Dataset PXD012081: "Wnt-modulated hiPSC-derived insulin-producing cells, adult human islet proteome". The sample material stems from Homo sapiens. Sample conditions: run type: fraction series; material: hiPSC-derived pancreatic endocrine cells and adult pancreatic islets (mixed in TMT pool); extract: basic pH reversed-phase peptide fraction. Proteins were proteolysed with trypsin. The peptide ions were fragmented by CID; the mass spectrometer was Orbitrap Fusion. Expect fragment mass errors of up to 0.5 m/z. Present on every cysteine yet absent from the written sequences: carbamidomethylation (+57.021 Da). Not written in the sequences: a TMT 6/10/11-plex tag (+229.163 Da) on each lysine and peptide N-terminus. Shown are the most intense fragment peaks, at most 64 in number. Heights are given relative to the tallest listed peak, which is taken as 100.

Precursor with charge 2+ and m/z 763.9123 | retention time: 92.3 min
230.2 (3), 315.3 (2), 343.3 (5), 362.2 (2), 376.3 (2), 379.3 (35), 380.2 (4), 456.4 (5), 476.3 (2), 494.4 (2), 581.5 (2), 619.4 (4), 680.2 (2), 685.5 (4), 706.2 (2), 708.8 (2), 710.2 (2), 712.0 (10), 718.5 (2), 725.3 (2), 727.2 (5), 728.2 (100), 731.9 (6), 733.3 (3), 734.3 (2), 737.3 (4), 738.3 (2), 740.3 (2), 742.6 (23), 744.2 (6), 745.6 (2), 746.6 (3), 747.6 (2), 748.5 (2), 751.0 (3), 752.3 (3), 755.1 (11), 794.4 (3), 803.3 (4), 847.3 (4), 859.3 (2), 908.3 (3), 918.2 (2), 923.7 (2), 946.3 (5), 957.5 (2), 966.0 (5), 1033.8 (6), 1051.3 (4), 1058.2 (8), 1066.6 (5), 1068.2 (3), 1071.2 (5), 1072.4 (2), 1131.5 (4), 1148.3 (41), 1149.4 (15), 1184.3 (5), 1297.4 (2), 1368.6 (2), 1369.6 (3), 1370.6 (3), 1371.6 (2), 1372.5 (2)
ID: LLYNNVSN[Deamidated]FGR (almost certain)
Elemental formula: C66[13C]4H108N17[15N]O20
Theoretical neutral mass: 1525.8092 Da
Error: +0.6 ppm
Explained intensity: 34%
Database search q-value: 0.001
Protein's organism: Homo sapiens
Residues whose order the peaks leave open: S7-N8, F9-R11
Fragment matches: 315.3: a1; 343.3: b1; 379.3: y3; 380.2: y3 13C; 456.4: b2; 619.4: b3; 733.3: b4; 755.1: parent-H2O++; 794.4: y7; 847.3: b5; 908.3: y8; 946.3: b6; 1131.5: b8-NH3; 1148.3: b8; 1149.4: b8 13C